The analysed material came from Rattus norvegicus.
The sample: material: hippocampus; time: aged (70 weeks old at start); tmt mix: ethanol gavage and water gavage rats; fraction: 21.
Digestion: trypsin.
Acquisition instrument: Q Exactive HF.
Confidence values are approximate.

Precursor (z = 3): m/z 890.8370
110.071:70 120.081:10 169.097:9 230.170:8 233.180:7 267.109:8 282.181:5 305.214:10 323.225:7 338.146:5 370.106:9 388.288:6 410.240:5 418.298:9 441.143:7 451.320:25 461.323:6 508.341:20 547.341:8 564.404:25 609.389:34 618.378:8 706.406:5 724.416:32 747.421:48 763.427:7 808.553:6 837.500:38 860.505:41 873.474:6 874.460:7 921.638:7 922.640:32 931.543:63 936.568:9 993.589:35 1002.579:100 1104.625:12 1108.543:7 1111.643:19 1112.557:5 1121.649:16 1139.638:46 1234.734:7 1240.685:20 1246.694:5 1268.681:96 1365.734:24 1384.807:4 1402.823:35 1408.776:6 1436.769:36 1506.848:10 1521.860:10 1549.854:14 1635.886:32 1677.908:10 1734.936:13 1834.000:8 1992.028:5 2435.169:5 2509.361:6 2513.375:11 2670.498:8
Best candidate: (+304.21)-LEAELAAHEPAIQGVLDTGK(+304.21) 99%
PTMs: a TMTpro tag on the N-terminus and a TMTpro tag on K20; Bond coverage: 19 of 19; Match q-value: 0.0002; Observed mass: 2669.489 Da
Fragment matches:
mz,ion
451.32,y1
508.34,y2
609.39,y3
724.42,y4
837.50,y5
936.57,y6
993.59,y7
1121.65,y8
1234.73,y9
1402.82,y11
418.30,b1
547.34,b2
618.38,b3
747.42,b4
860.51,b5
931.54,b6
1002.58,b7
1139.64,b8
1268.68,b9
1365.73,b10
1436.77,b11
1549.85,b12
1677.91,b13
1734.94,b14
1834.00,b15
706.41,y4-H2O
1104.63,y8-NH3
1384.81,y11-H2O
1111.64,a8
1240.69,a9
1408.78,a11
1521.86,a12
2670.50,prec
169.10,internal PA
267.11,internal HE
282.18,internal PAI
338.15,internal AHE
410.24,internal PAIQ
110.07,imm. H
305.21,intact tag